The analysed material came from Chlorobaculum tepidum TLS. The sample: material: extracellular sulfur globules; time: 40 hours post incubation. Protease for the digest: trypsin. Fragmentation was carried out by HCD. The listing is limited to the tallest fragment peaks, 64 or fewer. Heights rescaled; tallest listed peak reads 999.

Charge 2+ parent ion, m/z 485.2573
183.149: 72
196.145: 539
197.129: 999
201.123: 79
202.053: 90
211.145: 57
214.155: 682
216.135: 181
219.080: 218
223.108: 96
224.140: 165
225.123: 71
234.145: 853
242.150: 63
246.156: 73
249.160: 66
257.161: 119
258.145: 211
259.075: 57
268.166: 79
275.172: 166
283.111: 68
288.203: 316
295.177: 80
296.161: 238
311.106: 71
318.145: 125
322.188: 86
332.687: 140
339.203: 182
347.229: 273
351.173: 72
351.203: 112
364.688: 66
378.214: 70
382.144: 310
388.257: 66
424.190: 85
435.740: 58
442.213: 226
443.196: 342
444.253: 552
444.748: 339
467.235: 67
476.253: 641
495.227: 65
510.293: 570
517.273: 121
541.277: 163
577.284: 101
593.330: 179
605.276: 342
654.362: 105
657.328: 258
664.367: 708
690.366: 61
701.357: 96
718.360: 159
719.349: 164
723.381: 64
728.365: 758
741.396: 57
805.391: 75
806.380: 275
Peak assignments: 234.145 = y2 +SK, 347.229 = y3 +L, 510.293 = y4 +Y, 657.328 = y5 +M[Oxidation], 728.365 = y6 +A, 364.688 = y6^2+, 242.150 = b2 +QI, 216.135 = y2-18, 593.330 = y5-64, 664.367 = y6-64, 332.687 = y6-64^2+, 224.140 = b2-18, 225.123 = b2-17, 295.177 = b3-18, 296.161 = b3-17, 442.213 = b4-18, 443.196 = b4-17, 605.276 = b5-18, 718.360 = b6-18, 719.349 = b6-17, 805.391 = b7-18, 806.380 = b7-17, 214.155 = a2, 476.253 = prec-18^2+, 201.123 = internal LS, 219.080 = internal AM[Oxidation], 283.111 = internal M[Oxidation]Y-28, 311.106 = internal M[Oxidation]Y, 382.144 = internal AM[Oxidation]Y, 424.190 = internal M[Oxidation]YL, 495.227 = internal IAM[Oxidation]Y
Sequence: QIAM[Oxidation]YLSK (99%)
PTMs: oxidation on M4; Elemental formula: C43H72N10O13S; Backbone bonds with an ion: 5 of 7; From protein: Chromosomal replication initiator protein DnaA (dnaA, Q8KGG6); Position in protein: 431-438; Protein's organism: Chlorobaculum tepidum; Neutral mass: 968.500 Da; Order not shown by the fragments: Q1-I2, S7-K8